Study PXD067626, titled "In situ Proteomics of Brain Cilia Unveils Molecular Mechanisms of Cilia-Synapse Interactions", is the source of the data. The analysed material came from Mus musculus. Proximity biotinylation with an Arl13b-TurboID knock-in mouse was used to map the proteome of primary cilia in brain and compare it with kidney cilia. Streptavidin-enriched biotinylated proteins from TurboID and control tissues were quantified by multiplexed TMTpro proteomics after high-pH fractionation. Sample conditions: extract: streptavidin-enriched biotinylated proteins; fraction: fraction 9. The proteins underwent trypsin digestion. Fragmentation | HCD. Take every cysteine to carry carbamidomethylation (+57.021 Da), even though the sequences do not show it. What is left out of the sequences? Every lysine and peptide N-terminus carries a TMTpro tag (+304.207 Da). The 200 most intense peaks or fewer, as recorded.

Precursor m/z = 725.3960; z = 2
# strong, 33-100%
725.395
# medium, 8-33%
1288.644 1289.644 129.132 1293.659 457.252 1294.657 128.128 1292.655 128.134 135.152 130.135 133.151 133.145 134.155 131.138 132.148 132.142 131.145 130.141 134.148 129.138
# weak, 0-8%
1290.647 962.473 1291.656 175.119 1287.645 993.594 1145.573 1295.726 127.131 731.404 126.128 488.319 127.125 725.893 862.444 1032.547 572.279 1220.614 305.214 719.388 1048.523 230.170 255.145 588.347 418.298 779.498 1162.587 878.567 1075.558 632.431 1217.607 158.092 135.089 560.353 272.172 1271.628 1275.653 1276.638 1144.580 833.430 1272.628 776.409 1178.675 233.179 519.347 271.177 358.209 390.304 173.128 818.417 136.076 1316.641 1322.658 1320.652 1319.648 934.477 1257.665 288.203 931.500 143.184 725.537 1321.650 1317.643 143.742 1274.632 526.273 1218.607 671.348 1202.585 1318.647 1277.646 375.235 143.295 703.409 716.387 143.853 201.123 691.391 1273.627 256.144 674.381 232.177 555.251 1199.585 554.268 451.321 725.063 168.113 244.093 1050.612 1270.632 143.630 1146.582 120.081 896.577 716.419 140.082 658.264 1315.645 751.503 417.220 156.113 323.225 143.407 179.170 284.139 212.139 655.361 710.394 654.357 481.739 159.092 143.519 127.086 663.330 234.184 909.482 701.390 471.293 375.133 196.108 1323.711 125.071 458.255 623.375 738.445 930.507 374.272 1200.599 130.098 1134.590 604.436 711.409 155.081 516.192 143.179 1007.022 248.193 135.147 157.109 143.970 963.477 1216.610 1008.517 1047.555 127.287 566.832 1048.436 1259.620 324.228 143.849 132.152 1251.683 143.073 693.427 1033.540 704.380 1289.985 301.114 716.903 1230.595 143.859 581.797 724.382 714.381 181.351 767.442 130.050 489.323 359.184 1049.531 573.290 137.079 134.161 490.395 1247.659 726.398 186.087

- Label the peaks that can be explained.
  y1 +R (175.12), y2 +L (288.20), y3 +S (375.24), y4 +I (488.32), y6 +GE (674.38), y7 +G (731.40), y8 +M (862.44), y9 +W (1048.52), b2 +PW (588.35), b3 +M (719.39), b4 +G (776.41), b5 +G (833.43), b6 +E (962.47), b7 +I (1075.56), b8 +S (1162.59), y1-H2O (157.11), y1-NH3 (158.09), y2-NH3 (271.18), y3-NH3 (358.21), y4-NH3 (471.29), y7-NH3 (714.38), b8-H2O (1144.58), b9-H2O (1257.67), a1 (374.27), a2 (560.35), a3 (691.39), a6 (934.48), a7 (1047.56), a8 (1134.59), p-H2O(2+) (716.39), p(2+) (725.40), internal GGE (244.09), internal MGGE (375.13), imm W (159.09), intact tag (305.21), reporter (126.13), reporter (127.13), reporter (127.13), reporter (128.13), reporter (128.13), reporter (129.13), reporter (129.14), reporter (130.14), reporter (130.14), reporter (131.14), reporter (131.15), reporter (132.14), reporter (132.15), reporter (132.15), reporter (133.15), reporter (133.15), reporter (134.15), reporter (134.16), reporter (134.16), reporter (135.15), reporter (135.15), y4 isotope (489.32), p(2+) isotope (725.89), p(2+) 2nd isotope (726.40), b6 isotope (963.48), y9 isotope (1049.53)

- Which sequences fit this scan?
  PWMGGEISLR
Confidence in the match: 99%

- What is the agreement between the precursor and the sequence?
  The theoretical value, m/z 725.3958, yields a relative error of +0.3 ppm.

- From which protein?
  Bifunctional ligase/repressor BirA (birA, P06709, Escherichia coli), residues 308 to 317.